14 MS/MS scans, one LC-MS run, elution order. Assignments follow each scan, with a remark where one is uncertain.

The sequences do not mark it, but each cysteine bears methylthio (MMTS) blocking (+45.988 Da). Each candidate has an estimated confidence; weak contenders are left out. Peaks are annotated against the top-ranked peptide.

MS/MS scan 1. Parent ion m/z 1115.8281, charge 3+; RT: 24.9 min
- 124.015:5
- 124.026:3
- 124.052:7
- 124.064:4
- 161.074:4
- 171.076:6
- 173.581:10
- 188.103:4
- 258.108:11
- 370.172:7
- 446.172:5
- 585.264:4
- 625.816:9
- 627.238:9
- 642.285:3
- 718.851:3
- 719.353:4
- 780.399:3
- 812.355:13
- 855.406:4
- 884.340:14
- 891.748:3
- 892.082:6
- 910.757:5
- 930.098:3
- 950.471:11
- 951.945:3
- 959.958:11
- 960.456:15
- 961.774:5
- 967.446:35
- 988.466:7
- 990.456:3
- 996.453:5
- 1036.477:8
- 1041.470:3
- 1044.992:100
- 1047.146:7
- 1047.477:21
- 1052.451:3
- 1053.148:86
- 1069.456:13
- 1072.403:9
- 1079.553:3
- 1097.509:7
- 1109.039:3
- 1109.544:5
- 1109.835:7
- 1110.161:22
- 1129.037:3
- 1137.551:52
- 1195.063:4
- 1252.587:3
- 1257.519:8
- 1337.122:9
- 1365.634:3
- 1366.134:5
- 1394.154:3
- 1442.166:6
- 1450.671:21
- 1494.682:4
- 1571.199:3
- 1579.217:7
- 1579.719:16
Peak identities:
- 780.40: y8
- 950.47: y10 +P(+15.99)G
- 625.82: y13²⁺ +SGR
- 718.85: y15²⁺ +GE
- 959.96: y20²⁺
- 988.47: y21²⁺ +G
- 1044.99: y22²⁺ +P(+15.99)
- 1109.04: y23²⁺ +K
- 1137.55: y24²⁺ +G
- 1195.06: y25²⁺ +D
- 1337.12: y28²⁺ +P(+15.99)GN
- 1365.63: y29²⁺ +G
- 1394.15: y30²⁺ +G
- 1450.67: y31²⁺ +P(+15.99)
- 1579.22: y34²⁺ +P(+15.99)GS
- 1053.15: y34³⁺
- 446.17: b5
- 1072.40: b12
- 1257.52: b14 +GK
- 1036.48: y22-NH3²⁺
- 1129.04: y24-NH3²⁺
- 161.07: a2
- 1109.84: parent-H2O³⁺
- 1110.16: parent-NH3³⁺
- 171.08: internal P(+15.99)G
- 258.11: internal P(+15.99)GS
- 370.17: internal PGSQ
- 585.26: internal P(+15.99)GNDGK
- 719.35: y15²⁺ 13C
- 960.46: y20²⁺ 13C
- 1109.54: y23²⁺ 13C
- 1366.13: y29²⁺ 13C
- 1579.72: y34²⁺ 13C
Best match: GMP(+15.99)GSP(+15.99)GGP(+15.99)GNDGKP(+15.99)GP(+15.99)PGSQGESGRP(+15.99)GP(+15.99)PGPSGPR
Estimated probability: 0.25
Next best: GM(+15.99)PGSP(+15.99)GGP(+15.99)GNDGKP(+15.99)GP(+15.99)PGSQGESGRP(+15.99)GPP(+15.99)GPSGPR (0.05); GM(+15.99)PGSP(+15.99)GGP(+15.99)GNDGKP(+15.99)GPP(+15.99)GSQGESGRP(+15.99)GP(+15.99)PGPSGPR (0.05)
Measured neutral mass: 3344.462 Da

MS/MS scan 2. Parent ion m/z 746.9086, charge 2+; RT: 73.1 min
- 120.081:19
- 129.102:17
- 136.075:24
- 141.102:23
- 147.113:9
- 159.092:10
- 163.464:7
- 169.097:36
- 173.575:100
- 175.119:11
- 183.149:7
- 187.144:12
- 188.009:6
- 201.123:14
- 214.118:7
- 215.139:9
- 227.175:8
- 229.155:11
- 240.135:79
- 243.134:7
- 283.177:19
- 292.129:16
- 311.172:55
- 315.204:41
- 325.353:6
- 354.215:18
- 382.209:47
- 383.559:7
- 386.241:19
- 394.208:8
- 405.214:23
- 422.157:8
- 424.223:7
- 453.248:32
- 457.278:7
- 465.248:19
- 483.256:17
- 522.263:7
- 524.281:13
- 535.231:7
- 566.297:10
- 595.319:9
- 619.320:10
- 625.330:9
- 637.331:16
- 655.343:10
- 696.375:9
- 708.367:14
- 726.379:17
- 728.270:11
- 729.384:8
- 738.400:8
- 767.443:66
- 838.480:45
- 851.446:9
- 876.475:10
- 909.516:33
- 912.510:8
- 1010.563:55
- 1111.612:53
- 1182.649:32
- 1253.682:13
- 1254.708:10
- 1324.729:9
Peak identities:
- 147.11: y1 +K
- 315.20: y3 +PA
- 386.24: y4 +A
- 457.28: y5 +A
- 767.44: y9
- 838.48: y10 +A
- 909.52: y11 +A
- 1010.56: y12 +T
- 1111.61: y13 +T
- 1182.65: y14 +A
- 1253.68: y15 +A
- 1324.73: y16 +A
- 169.10: b2 +PA
- 240.14: b3 +A
- 311.17: b4 +A
- 382.21: b5 +A
- 483.26: b6 +T
- 655.34: b8 +TA
- 726.38: b9 +A
- 129.10: y1-H2O
- 201.12: y2-NH3
- 465.25: b6-H2O
- 566.30: b7-H2O
- 637.33: b8-H2O
- 708.37: b9-H2O
- 141.10: a2
- 283.18: a4
- 354.22: a5
- 738.40: parent-NH3²⁺
- 214.12: internal AAA
- 453.25: internal PAAAAA
Best match: PAAAATTAAPAAAAAPAK
Estimated probability: 0.99
Formula: C65H109N19O21
Measured neutral mass: 1491.803 Da

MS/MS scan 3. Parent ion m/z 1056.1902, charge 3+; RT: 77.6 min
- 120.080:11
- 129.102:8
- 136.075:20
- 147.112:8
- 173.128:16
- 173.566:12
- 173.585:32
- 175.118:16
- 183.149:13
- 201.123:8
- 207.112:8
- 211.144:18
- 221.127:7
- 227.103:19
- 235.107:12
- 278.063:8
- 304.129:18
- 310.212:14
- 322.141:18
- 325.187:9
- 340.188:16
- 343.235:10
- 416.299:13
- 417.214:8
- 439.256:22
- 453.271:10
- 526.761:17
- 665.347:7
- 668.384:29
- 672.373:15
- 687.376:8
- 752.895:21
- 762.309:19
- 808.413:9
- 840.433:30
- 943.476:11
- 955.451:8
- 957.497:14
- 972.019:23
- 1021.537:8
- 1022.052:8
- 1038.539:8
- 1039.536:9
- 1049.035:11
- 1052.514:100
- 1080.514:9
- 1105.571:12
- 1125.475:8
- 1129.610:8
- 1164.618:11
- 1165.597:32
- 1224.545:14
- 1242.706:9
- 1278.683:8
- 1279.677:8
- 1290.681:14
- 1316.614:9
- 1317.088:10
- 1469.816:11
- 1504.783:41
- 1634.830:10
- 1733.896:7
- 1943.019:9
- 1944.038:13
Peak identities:
- 175.12: y1 +R
- 416.30: y3 +LK
- 668.38: y5 +HD
- 840.43: y7 +GD
- 955.45: y8 +D
- 1052.51: y9 +P
- 526.76: y9²⁺
- 1165.60: y10 +L
- 1278.68: y11 +I
- 1504.78: y13 +PE
- 752.90: y13²⁺
- 1943.02: y17
- 972.02: y17²⁺
- 235.11: b2 +YA
- 322.14: b3 +S
- 1125.48: b10
- 1224.55: b11 +V
- 808.41: y14-H2O²⁺
- 304.13: b3-H2O
- 417.21: b4-H2O
- 207.11: a2
- 173.13: internal SI-CO
- 183.15: internal PI-CO
- 201.12: internal SI
- 211.14: internal PI
- 227.10: internal EP
- 278.06: internal CQ
- 310.21: internal IVP
- 340.19: internal PEI
- 439.26: internal PIVE
- 453.27: internal PEIL
- 665.35: internal PIVEPE
- 136.08: imm(Y)
- 1279.68: y11 13C
- 1944.04: y17 13C
Best match: YASICQQN(+0.98)GIVPIVEPEILPDGDHDLKR
Estimated probability: 0.80
Next best: YASICQ(+0.98)QNGIVPIVEPEILPDGDHDLKR (0.05); YASICQQ(+0.98)NGIVPIVEPEILPDGDHDLKR (0.05)
Measured neutral mass: 3165.549 Da

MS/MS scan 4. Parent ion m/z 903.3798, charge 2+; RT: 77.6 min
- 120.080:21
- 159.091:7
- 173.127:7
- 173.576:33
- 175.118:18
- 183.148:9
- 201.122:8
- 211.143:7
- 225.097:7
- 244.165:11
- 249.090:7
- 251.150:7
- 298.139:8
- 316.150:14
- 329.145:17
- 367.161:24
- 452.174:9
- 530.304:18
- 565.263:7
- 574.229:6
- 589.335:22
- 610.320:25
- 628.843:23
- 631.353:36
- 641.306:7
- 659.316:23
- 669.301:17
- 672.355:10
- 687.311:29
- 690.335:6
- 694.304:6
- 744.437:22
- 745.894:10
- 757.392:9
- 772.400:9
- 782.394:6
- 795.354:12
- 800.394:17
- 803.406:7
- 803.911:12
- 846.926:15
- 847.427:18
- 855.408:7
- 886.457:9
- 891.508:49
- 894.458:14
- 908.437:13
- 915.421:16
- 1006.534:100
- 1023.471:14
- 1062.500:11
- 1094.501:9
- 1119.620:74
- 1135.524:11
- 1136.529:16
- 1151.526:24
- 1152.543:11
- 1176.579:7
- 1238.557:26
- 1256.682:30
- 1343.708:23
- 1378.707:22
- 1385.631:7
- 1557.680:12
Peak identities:
- 175.12: y1 +R
- 452.17: y3 +CQ
- 565.26: y4 +I
- 694.30: y5 +E
- 795.35: y6 +T
- 908.44: y7 +L
- 1023.47: y8 +D
- 1094.50: y9 +A
- 1151.53: y10 +G
- 1238.56: y11 +S
- 1385.63: y12 +F
- 1557.68: y14 +N(+0.98)G
- 249.09: b2 +M(+15.99)T
- 120.08: imm(F)
Best match: M(+15.99)TN(+0.98)GFSGADLTEICQR
Estimated probability: 0.90
Formula: C72H116N20O28S3
Measured neutral mass: 1804.745 Da

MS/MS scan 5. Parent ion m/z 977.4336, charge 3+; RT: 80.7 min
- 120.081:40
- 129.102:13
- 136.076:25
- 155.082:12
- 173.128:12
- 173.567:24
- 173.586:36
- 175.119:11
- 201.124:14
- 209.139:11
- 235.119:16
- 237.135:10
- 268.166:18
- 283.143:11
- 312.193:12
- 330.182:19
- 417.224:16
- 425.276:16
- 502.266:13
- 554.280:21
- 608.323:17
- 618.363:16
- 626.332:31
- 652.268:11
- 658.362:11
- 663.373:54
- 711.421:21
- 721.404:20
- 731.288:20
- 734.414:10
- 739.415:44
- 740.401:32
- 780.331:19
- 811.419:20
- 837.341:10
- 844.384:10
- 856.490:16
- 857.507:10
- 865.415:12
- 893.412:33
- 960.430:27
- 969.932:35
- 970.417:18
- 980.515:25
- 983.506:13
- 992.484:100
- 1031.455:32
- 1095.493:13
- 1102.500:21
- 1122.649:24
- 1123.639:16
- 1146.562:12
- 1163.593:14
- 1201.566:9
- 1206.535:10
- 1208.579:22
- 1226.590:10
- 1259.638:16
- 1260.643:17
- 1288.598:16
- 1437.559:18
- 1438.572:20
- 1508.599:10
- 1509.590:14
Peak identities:
- 175.12: y1 +R
- 417.22: y4 +GAN
- 554.28: y5 +H
- 811.42: y8 +ASV
- 960.43: y9 +C
- 1031.46: y10 +A
- 1102.50: y11 +A
- 1437.56: y14 +CGE
- 1508.60: y15 +A
- 237.14: b2 +HV
- 652.27: b6
- 780.33: b7 +Q
- 893.41: b8 +I
- 992.48: b9 +V
- 1146.56: b11 +PG
- 1259.64: b12 +L
- 209.14: a2
- 865.42: a8
- 268.17: internal PGL
- 502.27: internal PGLYA
- 136.08: imm(Y)
- 1260.64: b12 13C
- 1438.57: y14 13C
- 1509.59: y15 13C
Best match: HVN(+0.98)GQDQIVPGLYACGEAACASVHGANR
Estimated probability: 0.90
Next best: HVNGQ(+0.98)DQIVPGLYACGEAACASVHGANR (0.05)
Formula: C120H188N38O40S4
Measured neutral mass: 2929.279 Da

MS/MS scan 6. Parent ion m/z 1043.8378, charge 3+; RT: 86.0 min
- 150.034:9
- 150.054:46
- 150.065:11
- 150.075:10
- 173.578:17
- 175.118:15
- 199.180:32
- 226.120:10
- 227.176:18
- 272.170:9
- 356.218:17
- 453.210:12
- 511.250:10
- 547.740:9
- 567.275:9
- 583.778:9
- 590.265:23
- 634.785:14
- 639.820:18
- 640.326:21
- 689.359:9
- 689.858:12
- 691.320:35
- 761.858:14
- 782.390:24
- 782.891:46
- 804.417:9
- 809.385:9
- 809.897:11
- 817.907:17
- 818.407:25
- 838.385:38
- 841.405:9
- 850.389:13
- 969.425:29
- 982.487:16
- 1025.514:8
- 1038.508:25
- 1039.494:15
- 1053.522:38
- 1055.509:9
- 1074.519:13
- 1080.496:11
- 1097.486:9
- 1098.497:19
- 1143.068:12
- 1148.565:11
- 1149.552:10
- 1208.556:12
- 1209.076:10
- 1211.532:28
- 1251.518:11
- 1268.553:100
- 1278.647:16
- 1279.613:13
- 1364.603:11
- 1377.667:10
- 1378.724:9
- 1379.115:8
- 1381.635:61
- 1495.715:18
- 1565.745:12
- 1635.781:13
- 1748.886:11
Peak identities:
- 175.12: y1 +R
- 453.21: y3 +YD
- 590.27: y4 +H
- 691.32: y5 +T
- 838.39: y6 +F
- 969.43: y7 +M
- 1097.49: y8 +Q
- 1211.53: y9 +N
- 1268.55: y10 +G
- 634.79: y10²⁺
- 1381.64: y11 +L
- 1565.75: y13 +AI
- 1038.51: y18²⁺
- 227.18: b2 +LL
- 356.22: b3 +E
- 982.49: b8
- 1053.52: b9 +A
- 1278.65: b11 +PQ
- 639.82: b11²⁺
- 689.36: b12²⁺ +V
- 782.39: b14²⁺ +AD
- 817.91: b15²⁺ +A
- 1251.52: y10-NH3
- 1364.60: y11-NH3
- 567.28: b10-NH3²⁺
- 809.39: b15-NH3²⁺
- 199.18: a2
- 226.12: internal PQ
- 511.25: internal PQVAD
- 640.33: b11²⁺ 13C
- 689.86: b12²⁺ 13C
- 782.89: b14²⁺ 13C
- 818.41: b15²⁺ 13C
- 1098.50: y8 13C
Best match: LLEMNLMHAPQVADAILGNQMFTHYDR picked at isotope +1
Estimated probability: 0.65
Next best: LLEMNLMHAPQ(+0.98)VADAILGNQMFTHYDR (0.10)
Measured neutral mass: 3128.492 Da (M+1 peak)

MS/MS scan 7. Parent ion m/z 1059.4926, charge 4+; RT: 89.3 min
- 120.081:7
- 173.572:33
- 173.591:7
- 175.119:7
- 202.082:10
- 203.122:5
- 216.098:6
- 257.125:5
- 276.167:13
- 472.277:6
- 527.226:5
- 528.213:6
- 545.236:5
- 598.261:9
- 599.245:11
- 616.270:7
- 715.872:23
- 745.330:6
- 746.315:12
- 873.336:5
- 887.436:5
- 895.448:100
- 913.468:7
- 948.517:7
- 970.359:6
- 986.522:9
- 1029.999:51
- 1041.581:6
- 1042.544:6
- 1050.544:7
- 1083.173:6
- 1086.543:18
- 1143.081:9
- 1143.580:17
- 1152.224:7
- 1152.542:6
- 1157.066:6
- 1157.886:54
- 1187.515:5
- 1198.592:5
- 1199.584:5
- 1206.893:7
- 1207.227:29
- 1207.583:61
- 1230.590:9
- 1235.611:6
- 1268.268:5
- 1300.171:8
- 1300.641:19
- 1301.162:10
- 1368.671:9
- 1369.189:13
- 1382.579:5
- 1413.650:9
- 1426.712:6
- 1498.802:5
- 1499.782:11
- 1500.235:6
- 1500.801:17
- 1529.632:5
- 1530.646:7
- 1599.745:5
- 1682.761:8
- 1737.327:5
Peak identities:
- 175.12: y1 +R
- 276.17: y2 +T
- 986.52: y9
- 715.87: y13²⁺
- 895.45: y16²⁺ +PFD
- 1030.00: y19²⁺ +PGD
- 1086.54: y20²⁺ +L
- 1143.08: y21²⁺ +I
- 1300.17: y23²⁺ +WQ
- 1368.67: y24²⁺ +H
- 1157.89: y30³⁺
- 1206.89: y31³⁺ +F
- 1230.59: y32³⁺ +A
- 202.08: b2 +SN
- 545.24: b6
- 616.27: b7 +A
- 1187.52: b32³⁺
- 1198.59: y22-NH3²⁺
- 527.23: b6-H2O
- 528.21: b6-NH3
- 598.26: b7-H2O
- 599.25: b7-NH3
- 745.33: b8-H2O
- 746.32: b8-NH3
- 216.10: internal NT
- 257.13: internal GQA
- 120.08: imm(F)
- 1143.58: y21²⁺ 13C
- 1207.23: y31³⁺ 13C
Best match: SNTGGQAFPQCVFDHWQILPGDPFDNSSRPSQVVAETR picked at isotope +1
Estimated probability: 0.80
Next best: SNTGGQAFPQCVFDHWQ(+0.98)ILPGDPFDNSSRPSQVVAETR (0.10)
Measured neutral mass: 4233.941 Da (M+1 peak)

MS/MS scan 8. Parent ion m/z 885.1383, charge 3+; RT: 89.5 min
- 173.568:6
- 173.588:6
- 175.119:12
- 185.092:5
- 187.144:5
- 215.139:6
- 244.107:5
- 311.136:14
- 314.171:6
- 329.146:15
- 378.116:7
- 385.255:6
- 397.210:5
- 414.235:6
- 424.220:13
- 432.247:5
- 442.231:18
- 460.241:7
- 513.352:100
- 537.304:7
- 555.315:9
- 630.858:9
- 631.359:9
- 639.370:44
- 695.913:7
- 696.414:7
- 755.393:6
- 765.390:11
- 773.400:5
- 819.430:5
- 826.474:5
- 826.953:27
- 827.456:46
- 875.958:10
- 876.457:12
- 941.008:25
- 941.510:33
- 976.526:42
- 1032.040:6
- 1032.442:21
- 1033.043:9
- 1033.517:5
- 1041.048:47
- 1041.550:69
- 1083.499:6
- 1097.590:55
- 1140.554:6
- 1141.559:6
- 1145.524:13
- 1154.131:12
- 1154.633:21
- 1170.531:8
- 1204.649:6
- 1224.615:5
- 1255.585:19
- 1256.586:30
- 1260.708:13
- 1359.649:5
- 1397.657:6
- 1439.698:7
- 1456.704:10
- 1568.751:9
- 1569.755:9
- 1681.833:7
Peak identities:
- 175.12: y1 +R
- 385.26: y3 +PL
- 513.35: y4 +K
- 826.47: y7 +PTD
- 639.37: y11²⁺
- 695.91: y12²⁺ +L
- 826.95: y14²⁺ +CI
- 941.01: y16²⁺ +LD
- 976.53: y17²⁺ +A
- 1041.05: y18²⁺ +E
- 1097.59: y19²⁺ +L
- 1154.13: y20²⁺ +L
- 1204.65: y21²⁺ +T
- 460.24: b5
- 773.40: b8 +LEA
- 1260.71: y11-NH3
- 630.86: y11-NH3²⁺
- 875.96: y15-NH3²⁺
- 1032.04: y18-H2O²⁺
- 329.15: b4-H2O
- 442.23: b5-H2O
- 555.32: b6-H2O
- 755.39: b8-H2O
- 432.25: a5
- 187.14: internal TL-CO
- 215.14: internal TL
- 314.17: internal LEA
- 378.12: internal LDC
- 631.36: y11-NH3²⁺ 13C
- 696.41: y12²⁺ 13C
- 827.46: y14²⁺ 13C
- 876.46: y15-NH3²⁺ 13C
- 941.51: y16²⁺ 13C
- 1041.55: y18²⁺ 13C
- 1154.63: y20²⁺ 13C
Best match: SGTTLLEALDCILPPTRPTDKPLR
Estimated probability: 0.99
Formula: C115H197N31O36S2
Measured neutral mass: 2652.393 Da

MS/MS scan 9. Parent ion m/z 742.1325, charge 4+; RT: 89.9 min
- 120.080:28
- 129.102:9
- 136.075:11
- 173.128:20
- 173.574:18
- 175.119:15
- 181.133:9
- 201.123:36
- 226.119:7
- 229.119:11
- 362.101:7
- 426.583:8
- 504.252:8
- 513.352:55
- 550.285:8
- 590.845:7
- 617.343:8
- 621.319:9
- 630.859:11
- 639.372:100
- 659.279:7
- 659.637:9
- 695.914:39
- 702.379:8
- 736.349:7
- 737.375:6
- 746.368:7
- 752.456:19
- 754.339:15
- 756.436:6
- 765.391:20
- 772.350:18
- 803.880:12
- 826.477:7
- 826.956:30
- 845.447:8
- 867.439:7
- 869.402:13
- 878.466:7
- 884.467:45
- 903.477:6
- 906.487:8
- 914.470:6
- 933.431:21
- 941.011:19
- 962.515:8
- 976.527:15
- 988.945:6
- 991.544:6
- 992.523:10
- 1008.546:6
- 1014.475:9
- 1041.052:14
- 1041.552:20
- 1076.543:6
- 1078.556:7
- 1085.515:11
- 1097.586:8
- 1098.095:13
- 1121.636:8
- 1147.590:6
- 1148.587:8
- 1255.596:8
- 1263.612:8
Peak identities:
- 175.12: y1 +R
- 513.35: y4 +KPL
- 826.48: y7 +PTD
- 590.85: y10²⁺ +PTR
- 639.37: y11²⁺ +P
- 426.58: y11³⁺
- 695.91: y12²⁺ +L
- 752.46: y13²⁺ +I
- 826.96: y14²⁺ +C
- 884.47: y15²⁺ +D
- 941.01: y16²⁺ +L
- 976.53: y17²⁺ +A
- 1041.05: y18²⁺ +E
- 1097.59: y19²⁺ +L
- 772.35: b9
- 1014.48: b11 +LE
- 1085.52: b12 +A
- 630.86: y11-NH3²⁺
- 754.34: b9-H2O
- 201.12: internal LD-CO
- 229.12: internal LD
- 1041.55: y18²⁺ 13C
- 1098.10: y19²⁺ 13C
Best match: DGSASGTT(-18.01)LLEALDCILPPTRPTDKPLR
Estimated probability: 0.10
Next best: DGSASGT(-18.01)TLLEALDCILPPTRPTDKPLR (0.10); D(-18.01)GSASGTTLLEALDCILPPTRPTDKPLR (0.05); DGS(-18.01)ASGTTLLEALDCILPPTRPTDKPLR (0.05)
Measured neutral mass: 2964.501 Da

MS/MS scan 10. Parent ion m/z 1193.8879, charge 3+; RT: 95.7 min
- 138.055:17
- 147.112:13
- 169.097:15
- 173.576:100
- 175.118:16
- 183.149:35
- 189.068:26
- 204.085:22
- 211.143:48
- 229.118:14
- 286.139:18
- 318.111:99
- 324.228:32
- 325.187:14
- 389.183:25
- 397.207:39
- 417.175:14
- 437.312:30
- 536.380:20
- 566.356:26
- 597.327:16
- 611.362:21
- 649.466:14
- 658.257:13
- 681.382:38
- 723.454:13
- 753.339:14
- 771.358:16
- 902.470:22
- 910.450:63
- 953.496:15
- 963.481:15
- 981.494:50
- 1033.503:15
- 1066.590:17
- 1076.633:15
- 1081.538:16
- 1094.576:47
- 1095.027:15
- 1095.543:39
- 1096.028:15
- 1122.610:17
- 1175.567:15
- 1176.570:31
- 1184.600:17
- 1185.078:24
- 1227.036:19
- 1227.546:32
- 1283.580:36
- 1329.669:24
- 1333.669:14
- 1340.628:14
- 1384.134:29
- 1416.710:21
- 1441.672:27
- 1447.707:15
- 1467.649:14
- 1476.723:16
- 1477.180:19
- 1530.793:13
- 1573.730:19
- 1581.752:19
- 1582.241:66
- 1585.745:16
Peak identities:
- 147.11: y1 +K
- 1333.67: y12
- 1447.71: y13 +N
- 1095.03: y20²⁺
- 1227.04: y22²⁺ +CD
- 1283.58: y23²⁺ +L
- 1581.75: y29²⁺
- 189.07: b2 +MG
- 318.11: b3 +E
- 417.18: b4 +V
- 1467.65: y27-H2O²⁺
- 389.18: a4
- 1227.55: y22²⁺ 13C
- 1582.24: y29²⁺ 13C
Best match: MGEVPLADSILCDGLTDAFHNYHMGITAENVAK picked at isotope +1
Estimated probability: 0.90
Formula: C154H240N40O50S4
Measured neutral mass: 3578.642 Da (M+1 peak)

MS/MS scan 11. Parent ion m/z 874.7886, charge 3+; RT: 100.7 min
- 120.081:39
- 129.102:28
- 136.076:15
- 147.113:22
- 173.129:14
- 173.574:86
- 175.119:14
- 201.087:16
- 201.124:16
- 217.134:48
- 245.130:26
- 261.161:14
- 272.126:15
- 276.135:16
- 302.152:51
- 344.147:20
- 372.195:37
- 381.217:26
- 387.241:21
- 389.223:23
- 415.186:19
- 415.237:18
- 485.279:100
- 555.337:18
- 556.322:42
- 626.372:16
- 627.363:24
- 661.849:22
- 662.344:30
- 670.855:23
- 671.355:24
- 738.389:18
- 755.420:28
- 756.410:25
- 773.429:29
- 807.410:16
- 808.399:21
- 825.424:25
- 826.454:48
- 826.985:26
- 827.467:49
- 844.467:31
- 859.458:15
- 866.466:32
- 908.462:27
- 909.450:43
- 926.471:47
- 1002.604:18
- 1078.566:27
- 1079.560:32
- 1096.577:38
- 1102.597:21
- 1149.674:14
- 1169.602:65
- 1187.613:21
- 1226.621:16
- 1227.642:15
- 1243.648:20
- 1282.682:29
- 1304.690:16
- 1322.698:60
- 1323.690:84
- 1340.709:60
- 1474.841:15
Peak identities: none
Best match: unidentified
Measured neutral mass: 2621.344 Da

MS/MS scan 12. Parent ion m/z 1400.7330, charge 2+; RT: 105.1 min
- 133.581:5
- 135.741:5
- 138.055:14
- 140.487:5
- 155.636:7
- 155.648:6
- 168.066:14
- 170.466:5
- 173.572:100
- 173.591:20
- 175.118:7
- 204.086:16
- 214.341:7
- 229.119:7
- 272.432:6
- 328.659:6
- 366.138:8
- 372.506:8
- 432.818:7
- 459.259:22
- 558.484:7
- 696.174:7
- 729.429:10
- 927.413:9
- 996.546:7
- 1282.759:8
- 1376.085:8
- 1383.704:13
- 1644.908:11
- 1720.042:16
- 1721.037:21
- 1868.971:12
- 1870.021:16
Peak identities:
- 459.26: y4
- 729.43: y7 +AAK
- 1282.76: y13
- 1720.04: y17
- 1721.04: y17 13C
Best match: MSASQLEALCPQVINAALALAAKPQSK picked at isotope +1
Estimated probability: 0.60
Measured neutral mass: 2799.451 Da (M+1 peak)

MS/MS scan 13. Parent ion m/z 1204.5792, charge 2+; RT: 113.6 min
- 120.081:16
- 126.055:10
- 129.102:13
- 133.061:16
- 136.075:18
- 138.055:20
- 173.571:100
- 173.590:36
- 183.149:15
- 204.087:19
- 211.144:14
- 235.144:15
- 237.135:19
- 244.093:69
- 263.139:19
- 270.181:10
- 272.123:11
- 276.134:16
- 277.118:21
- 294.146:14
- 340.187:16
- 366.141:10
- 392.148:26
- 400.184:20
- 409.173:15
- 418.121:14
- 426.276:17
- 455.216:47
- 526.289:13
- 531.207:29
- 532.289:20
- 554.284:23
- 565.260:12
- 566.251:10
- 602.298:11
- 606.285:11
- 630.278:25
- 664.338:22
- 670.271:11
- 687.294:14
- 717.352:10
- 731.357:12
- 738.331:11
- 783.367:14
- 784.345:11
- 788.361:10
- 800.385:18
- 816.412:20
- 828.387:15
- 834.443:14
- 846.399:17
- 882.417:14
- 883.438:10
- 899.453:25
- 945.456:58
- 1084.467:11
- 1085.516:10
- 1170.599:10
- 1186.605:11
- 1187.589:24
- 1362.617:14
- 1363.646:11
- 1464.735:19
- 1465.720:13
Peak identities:
- 294.15: y2 +QF
- 409.17: y3 +D
- 565.26: y5 +GV
- 664.34: y6 +V
- 834.44: y8 +GL
- 263.14: b2 +YV
- 731.36: b6
- 846.40: b7 +D
- 945.46: b8 +V
- 276.13: y2-H2O
- 277.12: y2-NH3
- 392.15: y3-NH3
- 816.41: y8-H2O
- 828.39: b7-H2O
- 235.14: a2
- 270.18: internal IVG
- 272.12: internal GVD
- 340.19: internal EPI
- 400.18: internal GVDQ
- 418.12: internal PCGN
- 455.22: internal PIED
- 531.21: internal PCGNI
- 554.28: internal PIEDV
- 630.28: internal PCGNIV
- 120.08: imm(F)
- 136.08: imm(Y)
Best match: YVEPIEDVPCGNIVGLVGVDQF
Estimated probability: 0.90
Formula: C108H166N24O34S2
Measured neutral mass: 2407.144 Da

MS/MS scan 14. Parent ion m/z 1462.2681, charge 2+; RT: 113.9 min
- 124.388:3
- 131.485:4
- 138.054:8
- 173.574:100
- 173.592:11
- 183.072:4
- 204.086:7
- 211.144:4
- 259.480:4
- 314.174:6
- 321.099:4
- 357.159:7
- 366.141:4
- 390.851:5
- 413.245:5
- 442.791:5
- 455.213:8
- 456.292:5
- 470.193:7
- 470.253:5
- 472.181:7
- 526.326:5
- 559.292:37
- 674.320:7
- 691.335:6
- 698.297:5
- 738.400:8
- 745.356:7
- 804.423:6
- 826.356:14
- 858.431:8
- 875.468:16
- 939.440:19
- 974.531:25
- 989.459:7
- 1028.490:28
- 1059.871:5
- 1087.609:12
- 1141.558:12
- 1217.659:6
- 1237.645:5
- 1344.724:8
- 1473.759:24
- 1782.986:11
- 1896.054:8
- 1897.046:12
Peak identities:
- 559.29: y6
- 674.32: y7 +D
- 1028.49: y10 +PAW
- 1141.56: y11 +L
- 691.34: b6
- 804.42: b7 +L
- 875.47: b8 +A
- 974.53: b9 +V
- 1087.61: b10 +L
- 1344.72: b12 +EQ
- 1473.76: b13 +E
- 1782.99: b16 +PIV
- 1896.05: b17 +L
- 357.16: internal PMGA
- 455.21: internal VPEE
- 698.30: internal PAWDPM
- 1897.05: b17 13C
Best match: HVPEEVLAVLEQEPIVLPAWDPMGALA
Estimated probability: 0.90
Formula: C135H211N31O39S
Measured neutral mass: 2922.522 Da

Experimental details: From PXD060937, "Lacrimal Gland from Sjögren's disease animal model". Derived from Mus musculus. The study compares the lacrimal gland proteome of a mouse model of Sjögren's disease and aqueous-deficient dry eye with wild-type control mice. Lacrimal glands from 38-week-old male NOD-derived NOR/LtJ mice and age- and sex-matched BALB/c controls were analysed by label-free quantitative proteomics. Sample details: material: lacrimal gland; strain: BALB/c; health: healthy control; time: 38 weeks of age; extract: urea lysate, S-Trap tryptic digest. Proteins were digested with trypsin. Instrument = Orbitrap Fusion ETD; fragmentation = HCD.